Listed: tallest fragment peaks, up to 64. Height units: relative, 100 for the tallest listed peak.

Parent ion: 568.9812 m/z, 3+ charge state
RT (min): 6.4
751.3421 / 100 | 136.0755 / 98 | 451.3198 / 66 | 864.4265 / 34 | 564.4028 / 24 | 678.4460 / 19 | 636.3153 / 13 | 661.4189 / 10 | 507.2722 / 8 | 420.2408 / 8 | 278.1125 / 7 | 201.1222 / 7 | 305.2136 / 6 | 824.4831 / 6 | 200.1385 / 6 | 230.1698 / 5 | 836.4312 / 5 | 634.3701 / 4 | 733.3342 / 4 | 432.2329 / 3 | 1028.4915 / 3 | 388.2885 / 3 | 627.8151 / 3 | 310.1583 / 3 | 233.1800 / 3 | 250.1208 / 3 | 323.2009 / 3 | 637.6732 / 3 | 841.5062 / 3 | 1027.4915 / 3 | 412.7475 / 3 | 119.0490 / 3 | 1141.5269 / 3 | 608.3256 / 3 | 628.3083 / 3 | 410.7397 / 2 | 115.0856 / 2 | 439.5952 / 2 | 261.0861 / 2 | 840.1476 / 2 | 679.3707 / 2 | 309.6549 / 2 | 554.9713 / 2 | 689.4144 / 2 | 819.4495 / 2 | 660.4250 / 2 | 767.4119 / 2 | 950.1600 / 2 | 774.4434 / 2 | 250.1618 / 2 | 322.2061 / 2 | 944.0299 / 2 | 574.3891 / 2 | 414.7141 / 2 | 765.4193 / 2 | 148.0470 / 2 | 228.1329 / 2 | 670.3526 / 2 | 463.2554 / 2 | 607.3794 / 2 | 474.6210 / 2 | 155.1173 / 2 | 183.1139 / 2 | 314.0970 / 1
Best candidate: (tmtpro)-DSEDIYNLK(tmtpro)
Assignment confidence: 0.99
Elemental formula: C63[13C]14H123N13[15N]4O25
Theoretical neutral mass: 1703.9227 Da
Precursor error: -0.6 ppm
Explained intensity: 82%
Bond coverage: 8 of 8
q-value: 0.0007
From protein: Carboxymethylenebutenolidase homolog (CMBL, Q96DG6)
Order not shown by the fragments: none
Fragment matches:
751.3421 / 100 <b4> | 136.0755 / 98 <immonium Y> | 451.3198 / 66 <y1> | 864.4265 / 34 <b5> | 564.4028 / 24 <y2> | 678.4460 / 19 <y3> | 636.3153 / 13 <b3> | 661.4189 / 10 <y3-NH3> | 507.2722 / 8 <b2> | 420.2408 / 8 <b1> | 278.1125 / 7 <internal YN> | 201.1222 / 7 <unassigned> | 305.2136 / 6 <cleaved tag> | 824.4831 / 6 <y4-NH3> | 200.1385 / 6 <internal NL-CO> | 230.1698 / 5 <unassigned> | 836.4312 / 5 <a5> | 634.3701 / 4 <unassigned> | 733.3342 / 4 <b4-H2O> | 432.2329 / 3 <unassigned> | 1028.4915 / 3 <b6 isotope> | 388.2885 / 3 <unassigned> | 627.8151 / 3 <unassigned> | 310.1583 / 3 <unassigned> | 233.1800 / 3 <unassigned> | 250.1208 / 3 <unassigned> | 323.2009 / 3 <unassigned> | 637.6732 / 3 <unassigned> | 841.5062 / 3 <y4> | 1027.4915 / 3 <b6> | 412.7475 / 3 <y4-NH3^2+> | 119.0490 / 3 <unassigned> | 1141.5269 / 3 <b7> | 608.3256 / 3 <a3> | 628.3083 / 3 <unassigned> | 410.7397 / 2 <unassigned> | 115.0856 / 2 <unassigned> | 439.5952 / 2 <unassigned> | 261.0861 / 2 <unassigned> | 840.1476 / 2 <unassigned> | 679.3707 / 2 <unassigned> | 309.6549 / 2 <unassigned> | 554.9713 / 2 <unassigned> | 689.4144 / 2 <unassigned> | 819.4495 / 2 <unassigned> | 660.4250 / 2 <unassigned> | 767.4119 / 2 <unassigned> | 950.1600 / 2 <unassigned> | 774.4434 / 2 <unassigned> | 250.1618 / 2 <unassigned> | 322.2061 / 2 <unassigned> | 944.0299 / 2 <unassigned> | 574.3891 / 2 <unassigned> | 414.7141 / 2 <unassigned> | 765.4193 / 2 <unassigned> | 148.0470 / 2 <unassigned> | 228.1329 / 2 <internal NL> | 670.3526 / 2 <unassigned> | 463.2554 / 2 <unassigned> | 607.3794 / 2 <unassigned> | 474.6210 / 2 <unassigned> | 155.1173 / 2 <unassigned> | 183.1139 / 2 <unassigned> | 314.0970 / 1 <unassigned>

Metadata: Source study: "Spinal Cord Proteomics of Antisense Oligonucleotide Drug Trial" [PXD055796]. Sample: Homo sapiens. Experimental condition: run type: fraction series; material: spinal cord tissue; extract: high-pH reversed-phase peptide fraction; fraction: 60. The proteins were cleaved with trypsin. Instrument and fragmentation method: Orbitrap Astral, HCD.